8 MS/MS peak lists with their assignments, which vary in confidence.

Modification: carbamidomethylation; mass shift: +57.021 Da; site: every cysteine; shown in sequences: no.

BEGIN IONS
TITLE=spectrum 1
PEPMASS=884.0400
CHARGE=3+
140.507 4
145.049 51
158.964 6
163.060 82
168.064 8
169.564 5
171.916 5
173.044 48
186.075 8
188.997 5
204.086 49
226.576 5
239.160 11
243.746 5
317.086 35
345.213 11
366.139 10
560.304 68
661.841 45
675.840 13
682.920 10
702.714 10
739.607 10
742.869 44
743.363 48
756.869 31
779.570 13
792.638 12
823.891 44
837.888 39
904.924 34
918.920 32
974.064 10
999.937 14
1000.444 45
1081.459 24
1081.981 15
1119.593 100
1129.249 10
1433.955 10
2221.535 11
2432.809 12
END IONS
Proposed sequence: unidentified

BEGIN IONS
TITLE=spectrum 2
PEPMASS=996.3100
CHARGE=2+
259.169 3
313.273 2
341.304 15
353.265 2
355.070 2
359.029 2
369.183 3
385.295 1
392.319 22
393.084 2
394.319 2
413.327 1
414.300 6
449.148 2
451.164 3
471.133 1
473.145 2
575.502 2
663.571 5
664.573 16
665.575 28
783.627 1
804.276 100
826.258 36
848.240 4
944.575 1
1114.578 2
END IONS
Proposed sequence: unassigned

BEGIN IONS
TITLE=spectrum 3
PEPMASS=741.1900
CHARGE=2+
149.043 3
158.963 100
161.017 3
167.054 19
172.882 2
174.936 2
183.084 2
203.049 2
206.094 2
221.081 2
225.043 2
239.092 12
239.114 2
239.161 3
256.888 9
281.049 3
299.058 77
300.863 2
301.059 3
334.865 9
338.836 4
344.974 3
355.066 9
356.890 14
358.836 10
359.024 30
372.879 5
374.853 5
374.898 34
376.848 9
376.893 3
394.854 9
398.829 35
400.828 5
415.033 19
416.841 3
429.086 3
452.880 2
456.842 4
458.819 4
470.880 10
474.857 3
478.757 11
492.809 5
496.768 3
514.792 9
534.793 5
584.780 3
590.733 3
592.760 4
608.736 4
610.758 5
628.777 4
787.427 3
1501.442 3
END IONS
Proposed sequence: no peptide assigned

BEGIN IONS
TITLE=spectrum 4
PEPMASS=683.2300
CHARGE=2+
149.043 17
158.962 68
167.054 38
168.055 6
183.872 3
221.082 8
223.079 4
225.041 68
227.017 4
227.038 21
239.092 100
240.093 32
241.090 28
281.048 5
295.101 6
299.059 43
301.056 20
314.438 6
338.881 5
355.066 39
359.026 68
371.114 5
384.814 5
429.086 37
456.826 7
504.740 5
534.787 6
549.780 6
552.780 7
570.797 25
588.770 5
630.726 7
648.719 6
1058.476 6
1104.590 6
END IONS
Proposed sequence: not identified

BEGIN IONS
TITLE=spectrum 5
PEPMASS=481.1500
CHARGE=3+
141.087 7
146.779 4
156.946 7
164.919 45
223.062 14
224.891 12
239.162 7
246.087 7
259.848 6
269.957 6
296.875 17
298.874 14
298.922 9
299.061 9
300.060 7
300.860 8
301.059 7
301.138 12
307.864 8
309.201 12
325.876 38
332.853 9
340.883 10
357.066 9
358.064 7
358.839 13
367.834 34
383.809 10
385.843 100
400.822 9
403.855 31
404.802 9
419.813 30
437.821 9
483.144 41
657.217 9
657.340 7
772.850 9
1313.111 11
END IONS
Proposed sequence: none found

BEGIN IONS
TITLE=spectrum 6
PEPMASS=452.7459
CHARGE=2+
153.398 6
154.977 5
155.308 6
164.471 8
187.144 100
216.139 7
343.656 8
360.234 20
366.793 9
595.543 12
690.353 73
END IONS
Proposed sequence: unknown

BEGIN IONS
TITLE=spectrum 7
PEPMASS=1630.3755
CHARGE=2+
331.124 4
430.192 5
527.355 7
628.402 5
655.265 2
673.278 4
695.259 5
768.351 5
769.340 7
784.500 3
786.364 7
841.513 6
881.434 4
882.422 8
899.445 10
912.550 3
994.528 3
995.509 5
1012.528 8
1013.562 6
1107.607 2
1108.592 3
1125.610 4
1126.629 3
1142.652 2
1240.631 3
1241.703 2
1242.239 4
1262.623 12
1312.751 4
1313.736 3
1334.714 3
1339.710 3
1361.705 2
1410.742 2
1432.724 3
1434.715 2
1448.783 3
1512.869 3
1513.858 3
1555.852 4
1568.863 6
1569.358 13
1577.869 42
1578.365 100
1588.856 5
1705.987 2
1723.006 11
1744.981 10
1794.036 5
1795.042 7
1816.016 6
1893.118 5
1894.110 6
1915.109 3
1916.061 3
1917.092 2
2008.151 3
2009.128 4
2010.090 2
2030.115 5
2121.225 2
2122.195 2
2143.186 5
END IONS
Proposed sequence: no peptide assigned

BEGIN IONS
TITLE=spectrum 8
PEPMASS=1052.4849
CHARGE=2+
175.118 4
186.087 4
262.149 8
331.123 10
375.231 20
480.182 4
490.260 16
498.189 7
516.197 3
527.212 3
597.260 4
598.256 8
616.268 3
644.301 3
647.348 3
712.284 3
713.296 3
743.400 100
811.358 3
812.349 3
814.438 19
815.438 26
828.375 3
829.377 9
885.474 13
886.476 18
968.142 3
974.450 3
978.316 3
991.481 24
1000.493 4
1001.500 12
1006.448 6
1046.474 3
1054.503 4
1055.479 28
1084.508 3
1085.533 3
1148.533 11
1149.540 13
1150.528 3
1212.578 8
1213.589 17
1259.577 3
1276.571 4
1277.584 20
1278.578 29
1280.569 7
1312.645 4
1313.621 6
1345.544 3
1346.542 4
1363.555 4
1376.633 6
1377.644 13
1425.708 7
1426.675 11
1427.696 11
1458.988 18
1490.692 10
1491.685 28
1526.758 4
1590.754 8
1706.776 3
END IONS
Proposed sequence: unassigned

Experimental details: SDS-PAGE gel sections (150–38 kDa) reduced with TCEP, alkylated with iodoacetamide, trypsin digested; C8 trap and C18AQ nano column, 90 min gradient; Q Exactive HCD data-dependent MS/MS with inclusion list of predicted PTM peptides. Acquired on Q Exactive.